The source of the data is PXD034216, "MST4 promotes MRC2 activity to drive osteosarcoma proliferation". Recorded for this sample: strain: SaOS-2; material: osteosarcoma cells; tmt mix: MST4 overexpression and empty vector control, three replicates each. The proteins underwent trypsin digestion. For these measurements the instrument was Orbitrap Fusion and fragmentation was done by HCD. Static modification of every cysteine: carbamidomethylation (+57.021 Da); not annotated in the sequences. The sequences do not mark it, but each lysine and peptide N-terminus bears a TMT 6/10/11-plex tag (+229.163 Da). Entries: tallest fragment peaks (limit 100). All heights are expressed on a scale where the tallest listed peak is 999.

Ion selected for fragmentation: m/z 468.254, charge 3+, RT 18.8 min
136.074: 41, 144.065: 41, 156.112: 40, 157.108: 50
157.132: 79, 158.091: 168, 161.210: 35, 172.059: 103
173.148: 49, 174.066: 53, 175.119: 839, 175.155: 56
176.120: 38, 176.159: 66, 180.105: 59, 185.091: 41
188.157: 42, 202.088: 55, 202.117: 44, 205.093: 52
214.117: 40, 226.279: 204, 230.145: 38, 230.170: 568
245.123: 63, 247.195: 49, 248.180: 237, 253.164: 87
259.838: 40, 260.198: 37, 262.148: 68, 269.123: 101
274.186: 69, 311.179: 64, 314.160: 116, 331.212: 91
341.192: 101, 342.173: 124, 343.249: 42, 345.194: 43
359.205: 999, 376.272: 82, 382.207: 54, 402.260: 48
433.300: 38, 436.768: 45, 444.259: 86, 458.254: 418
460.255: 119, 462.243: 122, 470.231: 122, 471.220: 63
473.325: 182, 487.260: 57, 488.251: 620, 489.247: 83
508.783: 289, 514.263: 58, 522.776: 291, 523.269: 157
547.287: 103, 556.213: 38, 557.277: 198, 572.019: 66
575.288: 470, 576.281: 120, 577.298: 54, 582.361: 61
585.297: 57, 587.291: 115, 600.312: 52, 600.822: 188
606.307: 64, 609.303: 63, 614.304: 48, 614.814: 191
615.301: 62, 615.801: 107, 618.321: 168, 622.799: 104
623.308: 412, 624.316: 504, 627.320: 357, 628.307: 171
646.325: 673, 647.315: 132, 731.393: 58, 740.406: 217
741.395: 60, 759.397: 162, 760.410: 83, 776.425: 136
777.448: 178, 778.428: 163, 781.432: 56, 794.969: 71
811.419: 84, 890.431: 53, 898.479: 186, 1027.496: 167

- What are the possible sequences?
  EESALREPSR - 99%

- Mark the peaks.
  y1 (175.119), y2 (262.148), y3 (359.205), y3^2 (180.105), b2 (488.251), b3 (575.288), b4 (646.325), b5 (759.397), b6^2 (458.254), b7^2 (522.776), b9^2 (614.814), y1-18 (157.108), y1-17 (158.091), y2-17 (245.123), y3-18 (341.192), y3-17 (342.173), y4-18 (470.231), y4-17 (471.220), y5-17 (627.320), y5-17^2 (314.160), y6-17 (740.406), y9-17 (1027.496), b3-18 (557.277), b4-18 (628.307), b5-18 (741.395), b6-17 (898.479), b7-17^2 (514.263), b9-17^2 (606.307), a1 (331.212), a2 (460.255), a3 (547.287), a4 (618.321), precursor-18^3 (462.243), int. PS (185.091), whole tag (230.170), y1 isotope (176.120)

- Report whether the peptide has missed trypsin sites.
  1, after R6.